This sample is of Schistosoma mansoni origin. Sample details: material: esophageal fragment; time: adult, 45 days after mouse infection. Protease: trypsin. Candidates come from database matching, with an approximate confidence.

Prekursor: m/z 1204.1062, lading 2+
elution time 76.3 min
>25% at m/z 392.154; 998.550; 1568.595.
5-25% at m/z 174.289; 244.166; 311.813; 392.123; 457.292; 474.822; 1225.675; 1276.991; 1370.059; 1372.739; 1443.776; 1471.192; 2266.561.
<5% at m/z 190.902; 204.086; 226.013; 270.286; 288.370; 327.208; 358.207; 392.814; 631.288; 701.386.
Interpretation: GSMVGAFQDAAFNLPISTLENPK (confidence 0.90)
Monoisotopic mass: 2406.1889 Da
Bond coverage: 7 of 22
Source protein: Peptidyl-prolyl cis-trans isomerase (G4V8N4)
Position in protein: 96-118
Fragment matches: 998.550 = y9 | 1443.776 = y13 | 1372.739 = y12 | 244.166 = y2 | 1225.675 = y11 | 358.207 = y3 | 701.386 = y6